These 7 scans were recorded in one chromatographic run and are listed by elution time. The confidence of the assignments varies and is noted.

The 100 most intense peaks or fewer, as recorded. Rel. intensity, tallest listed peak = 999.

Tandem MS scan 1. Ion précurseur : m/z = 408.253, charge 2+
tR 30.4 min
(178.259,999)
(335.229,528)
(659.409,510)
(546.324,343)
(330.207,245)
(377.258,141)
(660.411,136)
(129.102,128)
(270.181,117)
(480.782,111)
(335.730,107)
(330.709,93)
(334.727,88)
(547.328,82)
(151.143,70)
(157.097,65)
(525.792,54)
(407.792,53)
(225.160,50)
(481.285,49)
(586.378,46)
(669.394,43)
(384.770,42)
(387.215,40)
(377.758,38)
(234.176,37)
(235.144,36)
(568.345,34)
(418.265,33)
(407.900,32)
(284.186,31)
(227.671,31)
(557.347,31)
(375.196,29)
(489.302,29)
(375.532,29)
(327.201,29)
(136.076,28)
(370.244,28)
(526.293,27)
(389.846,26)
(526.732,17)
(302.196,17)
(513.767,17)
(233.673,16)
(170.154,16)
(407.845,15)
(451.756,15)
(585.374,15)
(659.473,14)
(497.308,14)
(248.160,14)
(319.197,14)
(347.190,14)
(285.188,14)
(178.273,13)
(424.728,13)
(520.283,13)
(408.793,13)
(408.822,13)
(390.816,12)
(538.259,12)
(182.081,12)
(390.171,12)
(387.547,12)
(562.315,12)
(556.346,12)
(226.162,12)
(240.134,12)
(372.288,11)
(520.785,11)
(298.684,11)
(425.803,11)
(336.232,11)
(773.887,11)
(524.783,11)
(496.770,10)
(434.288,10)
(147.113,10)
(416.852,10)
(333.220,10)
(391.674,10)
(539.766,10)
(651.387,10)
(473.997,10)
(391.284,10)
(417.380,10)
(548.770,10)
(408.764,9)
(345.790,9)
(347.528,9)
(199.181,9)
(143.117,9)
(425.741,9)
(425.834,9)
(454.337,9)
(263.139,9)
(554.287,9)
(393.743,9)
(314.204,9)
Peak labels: 129.102: a_2, 147.113: y_1, 157.097: b_2, 248.160: y_2, 270.181: b_3, 319.197: y_3, 327.201: b_4, 330.207: y_7++, 330.709: y_7++ iso1, 418.265: y_4, 489.302: y_5, 497.308: b_6, 546.324: y_6, 547.328: y_6 iso1, 568.345: b_7, 651.387: b_8-H2O, 659.409: y_7, 660.411: y_7 iso1, 669.394: b_8
Rank 1: GVLGAVATK (99%)
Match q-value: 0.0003; Organism: Homo sapiens; Residues whose order the peaks leave open: G1-V2

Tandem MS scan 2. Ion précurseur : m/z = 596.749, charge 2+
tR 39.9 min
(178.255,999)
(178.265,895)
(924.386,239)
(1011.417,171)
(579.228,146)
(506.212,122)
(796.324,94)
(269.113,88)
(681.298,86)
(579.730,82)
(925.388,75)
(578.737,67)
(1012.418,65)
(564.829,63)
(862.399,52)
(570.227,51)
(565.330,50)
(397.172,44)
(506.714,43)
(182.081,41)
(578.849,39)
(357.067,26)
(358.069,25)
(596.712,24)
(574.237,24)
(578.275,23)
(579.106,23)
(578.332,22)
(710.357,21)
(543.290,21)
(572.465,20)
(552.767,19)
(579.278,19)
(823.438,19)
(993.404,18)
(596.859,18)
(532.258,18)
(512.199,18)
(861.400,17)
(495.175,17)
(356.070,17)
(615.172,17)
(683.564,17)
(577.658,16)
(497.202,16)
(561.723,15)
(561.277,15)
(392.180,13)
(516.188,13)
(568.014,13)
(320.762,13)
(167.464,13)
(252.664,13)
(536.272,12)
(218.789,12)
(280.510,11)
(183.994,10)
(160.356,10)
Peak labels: 182.081: y_1, 269.113: y_2, 397.172: y_3, 495.175: y_4-NH3, 497.202: b_9-H2O++, 506.212: b_9++, 506.714: b_9++ iso1, 512.199: y_4, 681.298: b_6, 796.324: b_7, 924.386: b_8, 925.388: b_8 iso1, 993.404: b_9-H2O, 1011.417: b_9, 1012.418: b_9 iso1
Rank 1: [Gln->pyro-Glu]-QPYHATDQSY (90%)
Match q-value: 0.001; Organism: Homo sapiens; Residues whose order the peaks leave open: Q1-T6

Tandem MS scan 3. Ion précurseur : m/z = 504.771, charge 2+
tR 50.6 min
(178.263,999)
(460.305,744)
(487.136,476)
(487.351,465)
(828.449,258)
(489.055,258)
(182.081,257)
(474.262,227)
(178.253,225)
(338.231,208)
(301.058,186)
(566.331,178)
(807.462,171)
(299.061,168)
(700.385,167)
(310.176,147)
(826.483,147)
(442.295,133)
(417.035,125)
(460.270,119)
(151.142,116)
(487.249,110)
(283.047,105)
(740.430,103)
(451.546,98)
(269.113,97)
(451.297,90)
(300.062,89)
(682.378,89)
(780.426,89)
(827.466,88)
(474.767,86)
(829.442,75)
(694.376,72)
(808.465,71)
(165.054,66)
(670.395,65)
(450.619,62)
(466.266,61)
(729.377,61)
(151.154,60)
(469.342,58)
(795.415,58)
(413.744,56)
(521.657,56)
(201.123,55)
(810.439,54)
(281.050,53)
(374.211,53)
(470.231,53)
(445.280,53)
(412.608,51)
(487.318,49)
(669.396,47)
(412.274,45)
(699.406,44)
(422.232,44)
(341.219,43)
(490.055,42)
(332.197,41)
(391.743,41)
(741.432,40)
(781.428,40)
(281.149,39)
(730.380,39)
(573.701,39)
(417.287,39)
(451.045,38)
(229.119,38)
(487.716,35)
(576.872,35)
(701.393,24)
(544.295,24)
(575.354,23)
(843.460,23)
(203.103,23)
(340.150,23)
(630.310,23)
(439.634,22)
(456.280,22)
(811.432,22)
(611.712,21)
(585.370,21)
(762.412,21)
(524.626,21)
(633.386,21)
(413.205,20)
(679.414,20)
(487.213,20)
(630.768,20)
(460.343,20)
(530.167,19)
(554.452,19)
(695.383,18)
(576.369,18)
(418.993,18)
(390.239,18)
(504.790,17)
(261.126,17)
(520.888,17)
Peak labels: 182.081: y_1, 201.123: a_2, 229.119: b_2, 269.113: y_2, 340.150: y_3, 669.396: b_6, 740.430: b_7, 741.432: b_7 iso1, 762.412: y_7-H2O, 780.426: y_7, 781.428: y_7 iso1, 810.439: b_8-NH3, 827.466: b_8
Rank 1: DLAKQLASY (90%)
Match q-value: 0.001; Organism: Homo sapiens; Residues whose order the peaks leave open: D1-L2, A3-L6

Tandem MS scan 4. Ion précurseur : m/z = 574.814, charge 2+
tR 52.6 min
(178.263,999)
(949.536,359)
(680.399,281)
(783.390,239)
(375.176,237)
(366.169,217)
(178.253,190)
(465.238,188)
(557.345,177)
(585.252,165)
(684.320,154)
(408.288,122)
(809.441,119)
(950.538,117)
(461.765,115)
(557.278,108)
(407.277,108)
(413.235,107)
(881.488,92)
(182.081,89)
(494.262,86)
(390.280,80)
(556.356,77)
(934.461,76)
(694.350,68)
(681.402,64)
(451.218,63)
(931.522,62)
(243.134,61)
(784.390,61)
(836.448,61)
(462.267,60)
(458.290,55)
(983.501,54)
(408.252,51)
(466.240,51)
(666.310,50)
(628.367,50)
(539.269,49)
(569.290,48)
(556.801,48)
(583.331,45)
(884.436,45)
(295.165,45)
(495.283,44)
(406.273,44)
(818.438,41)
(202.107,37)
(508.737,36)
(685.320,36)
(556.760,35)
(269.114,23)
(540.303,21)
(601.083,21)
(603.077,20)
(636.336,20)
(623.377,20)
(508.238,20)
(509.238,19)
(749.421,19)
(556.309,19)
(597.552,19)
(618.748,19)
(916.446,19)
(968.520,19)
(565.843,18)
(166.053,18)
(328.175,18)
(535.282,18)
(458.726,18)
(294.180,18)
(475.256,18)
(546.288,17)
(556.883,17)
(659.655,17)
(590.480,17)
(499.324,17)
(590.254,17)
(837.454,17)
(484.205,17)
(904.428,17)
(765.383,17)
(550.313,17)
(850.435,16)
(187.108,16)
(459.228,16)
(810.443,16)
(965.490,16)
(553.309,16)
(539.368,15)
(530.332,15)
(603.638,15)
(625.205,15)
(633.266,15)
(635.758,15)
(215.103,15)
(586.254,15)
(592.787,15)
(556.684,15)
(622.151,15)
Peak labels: 182.081: y_1, 295.165: y_2, 451.218: b_4-H2O, 461.765: y_8++, 462.267: y_8++ iso1, 495.283: y_4, 508.238: b_5-H2O, 623.377: y_5, 636.336: b_6-H2O, 680.399: y_6, 681.402: y_6 iso1, 749.421: b_7-H2O, 809.441: y_7, 810.443: y_7 iso1, 836.448: b_8-H2O, 837.454: b_8-H2O iso1, 949.536: b_9-H2O, 950.538: b_9-H2O iso1
Rank 1: EPIEGKLSLY (99%)
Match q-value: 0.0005; Organism: Homo sapiens; Residues whose order the peaks leave open: E1-P2, L7-S8
Further peaks fit a co-eluting peptide: DVPDGTVVTVM[Oxidation], 2+, precursor 574.78. Ions: 166.053: y_1, 215.103: b_2, 366.169: y_3, 465.238: y_4, 484.205: b_5, 585.252: b_6, 684.320: b_7, 783.390: b_8, 884.436: b_9, 934.461: y_9, 983.501: b_10

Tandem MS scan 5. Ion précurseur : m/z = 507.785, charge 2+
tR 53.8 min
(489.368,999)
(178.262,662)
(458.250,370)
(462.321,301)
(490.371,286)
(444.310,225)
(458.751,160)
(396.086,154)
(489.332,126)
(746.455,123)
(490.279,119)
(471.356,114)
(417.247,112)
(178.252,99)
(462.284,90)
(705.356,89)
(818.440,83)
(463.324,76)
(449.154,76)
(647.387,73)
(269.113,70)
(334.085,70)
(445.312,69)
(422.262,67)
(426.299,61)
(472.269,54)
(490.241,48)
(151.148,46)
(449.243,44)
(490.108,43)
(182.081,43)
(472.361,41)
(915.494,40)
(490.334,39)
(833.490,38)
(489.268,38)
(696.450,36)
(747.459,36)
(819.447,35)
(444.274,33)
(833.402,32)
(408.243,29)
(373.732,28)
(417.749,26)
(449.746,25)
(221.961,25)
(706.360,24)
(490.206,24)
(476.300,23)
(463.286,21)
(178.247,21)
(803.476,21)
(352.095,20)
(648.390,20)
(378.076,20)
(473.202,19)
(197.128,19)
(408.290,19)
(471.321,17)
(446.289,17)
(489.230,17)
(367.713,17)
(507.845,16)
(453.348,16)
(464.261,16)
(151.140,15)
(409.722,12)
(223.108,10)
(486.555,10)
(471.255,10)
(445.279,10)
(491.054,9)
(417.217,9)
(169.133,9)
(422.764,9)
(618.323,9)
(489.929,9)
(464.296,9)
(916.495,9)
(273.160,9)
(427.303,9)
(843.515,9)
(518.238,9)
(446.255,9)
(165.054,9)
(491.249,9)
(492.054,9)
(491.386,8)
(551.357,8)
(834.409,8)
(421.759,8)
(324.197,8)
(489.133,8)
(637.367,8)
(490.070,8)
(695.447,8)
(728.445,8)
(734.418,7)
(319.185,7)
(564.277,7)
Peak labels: 182.081: y_1, 269.113: y_2, 373.732: b_7++, 408.243: b_8-H2O++, 417.247: b_8++, 417.749: b_8++ iso1, 618.323: y_5, 705.356: y_6, 706.360: y_6 iso1, 728.445: b_7-H2O, 746.455: b_7, 747.459: b_7 iso1, 833.490: b_8
Rank 1: LVPSVLHSY (40%); alternatively VPLASGTAWL (5%)
The fragments do not clearly separate these candidates.

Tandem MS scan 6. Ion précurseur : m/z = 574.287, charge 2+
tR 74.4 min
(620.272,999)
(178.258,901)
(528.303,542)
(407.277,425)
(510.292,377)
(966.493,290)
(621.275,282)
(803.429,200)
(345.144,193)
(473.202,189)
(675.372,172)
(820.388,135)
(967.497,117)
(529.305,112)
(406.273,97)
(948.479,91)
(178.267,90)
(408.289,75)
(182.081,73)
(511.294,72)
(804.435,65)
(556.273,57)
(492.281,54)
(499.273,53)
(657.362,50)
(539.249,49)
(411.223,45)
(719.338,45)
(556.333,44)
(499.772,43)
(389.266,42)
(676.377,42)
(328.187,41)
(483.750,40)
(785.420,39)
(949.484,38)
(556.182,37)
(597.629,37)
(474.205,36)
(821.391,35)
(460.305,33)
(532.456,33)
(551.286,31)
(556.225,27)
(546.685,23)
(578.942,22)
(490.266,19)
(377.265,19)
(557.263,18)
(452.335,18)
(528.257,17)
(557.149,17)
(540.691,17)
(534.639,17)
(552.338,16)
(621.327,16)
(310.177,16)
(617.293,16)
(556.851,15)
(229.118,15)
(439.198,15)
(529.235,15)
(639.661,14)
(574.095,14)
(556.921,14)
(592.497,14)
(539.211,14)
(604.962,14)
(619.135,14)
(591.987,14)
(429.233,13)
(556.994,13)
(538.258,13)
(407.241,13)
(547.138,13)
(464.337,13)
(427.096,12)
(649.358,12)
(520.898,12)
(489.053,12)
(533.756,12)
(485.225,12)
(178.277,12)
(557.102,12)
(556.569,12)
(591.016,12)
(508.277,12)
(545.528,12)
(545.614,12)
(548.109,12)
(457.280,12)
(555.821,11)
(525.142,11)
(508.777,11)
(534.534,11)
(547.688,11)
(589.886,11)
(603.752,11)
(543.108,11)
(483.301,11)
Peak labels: 182.081: y_1, 229.118: b_2, 310.177: b_3-H2O, 328.187: b_3, 345.144: y_2, 411.223: b_4-H2O, 429.233: b_4, 439.198: internal-FQY, 473.202: y_3, 474.205: y_3 iso1, 510.292: b_5-H2O, 511.294: b_5-H2O iso1, 528.303: b_5, 529.305: b_5 iso1, 620.272: y_4, 621.275: y_4 iso1, 657.362: b_6-H2O, 675.372: b_6, 676.377: b_6 iso1, 719.338: y_5, 785.420: b_7-H2O, 803.429: b_7, 804.435: b_7 iso1, 820.388: y_6, 821.391: y_6 iso1, 948.479: b_8-H2O, 949.484: b_8-H2O iso1, 966.493: b_8, 967.497: b_8 iso1
Rank 1: EVVTVFQYY (99%)
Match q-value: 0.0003; Organism: Homo sapiens; Residues whose order the peaks leave open: E1-V2

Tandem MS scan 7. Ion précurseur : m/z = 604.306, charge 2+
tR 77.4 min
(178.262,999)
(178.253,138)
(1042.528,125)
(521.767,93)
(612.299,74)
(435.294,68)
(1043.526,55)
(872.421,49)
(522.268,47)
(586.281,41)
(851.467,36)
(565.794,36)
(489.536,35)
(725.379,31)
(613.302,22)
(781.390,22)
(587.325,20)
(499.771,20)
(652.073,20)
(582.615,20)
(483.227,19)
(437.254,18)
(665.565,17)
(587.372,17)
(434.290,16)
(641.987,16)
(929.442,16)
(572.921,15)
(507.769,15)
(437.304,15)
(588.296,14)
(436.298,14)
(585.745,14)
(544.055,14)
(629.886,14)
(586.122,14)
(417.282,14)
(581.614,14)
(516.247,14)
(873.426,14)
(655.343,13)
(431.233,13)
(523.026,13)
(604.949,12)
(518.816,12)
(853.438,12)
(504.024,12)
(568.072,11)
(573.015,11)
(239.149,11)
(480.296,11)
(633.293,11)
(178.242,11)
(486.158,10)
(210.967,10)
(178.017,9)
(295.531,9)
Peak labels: 483.227: y_4, 612.299: b_6, 613.302: b_6 iso1, 725.379: b_7, 781.390: y_7, 872.421: b_8, 873.426: b_8 iso1, 929.442: b_9, 1042.528: b_10, 1043.526: b_10 iso1
Rank 1: ELPSGQLM[Oxidation]GLF (90%)
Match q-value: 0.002; Organism: Homo sapiens; Residues whose order the peaks leave open: E1-S4, G5-Q6

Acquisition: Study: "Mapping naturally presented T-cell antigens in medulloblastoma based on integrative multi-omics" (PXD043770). Species sampled: Homo sapiens. Sample conditions: material: brain tumor tissue; clinical group: medulloblastoma; extract: HLA class I immunoprecipitation (W6/32). Protease treatment was omitted before the peptides were measured. Peptides were fragmented with CID and the spectra were recorded on Orbitrap Fusion Lumos.